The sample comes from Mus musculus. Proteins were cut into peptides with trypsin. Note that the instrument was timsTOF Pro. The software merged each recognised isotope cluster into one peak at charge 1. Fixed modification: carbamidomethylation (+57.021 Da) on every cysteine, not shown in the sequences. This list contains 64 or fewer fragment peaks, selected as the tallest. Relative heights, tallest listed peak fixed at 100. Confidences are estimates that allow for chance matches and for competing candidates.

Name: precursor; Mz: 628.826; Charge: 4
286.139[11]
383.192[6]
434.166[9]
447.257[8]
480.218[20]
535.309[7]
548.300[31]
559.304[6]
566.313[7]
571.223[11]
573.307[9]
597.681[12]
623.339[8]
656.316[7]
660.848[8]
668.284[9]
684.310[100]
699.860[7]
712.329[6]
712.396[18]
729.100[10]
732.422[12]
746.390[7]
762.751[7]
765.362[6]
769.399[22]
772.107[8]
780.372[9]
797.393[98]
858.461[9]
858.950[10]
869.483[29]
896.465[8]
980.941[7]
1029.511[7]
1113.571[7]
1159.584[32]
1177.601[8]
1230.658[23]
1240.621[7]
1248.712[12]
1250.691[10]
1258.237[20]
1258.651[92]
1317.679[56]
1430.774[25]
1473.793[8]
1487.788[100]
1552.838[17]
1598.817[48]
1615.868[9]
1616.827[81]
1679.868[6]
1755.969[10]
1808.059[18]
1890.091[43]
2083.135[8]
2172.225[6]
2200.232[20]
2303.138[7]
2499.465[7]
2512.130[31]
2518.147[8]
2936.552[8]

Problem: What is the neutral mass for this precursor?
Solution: Evaluating 4 × (m/z − 1.00728) gives 2511.275 Da.

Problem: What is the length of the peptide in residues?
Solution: Residues: 23.

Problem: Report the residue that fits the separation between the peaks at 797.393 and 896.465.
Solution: A residue mass of 99.068, that of valine (V), matches the observed gap of 99.072.

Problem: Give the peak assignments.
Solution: 447.257 y(4), 548.300 y(5), 732.422 y(7), 869.483 y(8), 535.309 y(10)^2, 1317.679 y(12), 1430.774 y(13), 1487.788 y(14), 1616.827 y(15), 858.461 y(16)^2, 480.218 b(4), 684.310 b(6), 797.393 b(7), 896.465 b(8), 1552.838 y(15)-CH4SO, 1598.817 y(15)-H2O, 780.372 b(7)-NH3, 1177.601 b(11)-H2O, 656.316 a(6), 769.399 a(7), 286.139 internal-VEG, 434.166 internal-DNFG

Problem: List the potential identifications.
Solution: IHDNFGIVEGLM[+15.9949]TTVHAITATQK
ID confidence: high

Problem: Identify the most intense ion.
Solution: The peak at m/z 1487.788 comes from y(14), that is, the last 14 residues (GLMTTVHAITATQK), charge 1+.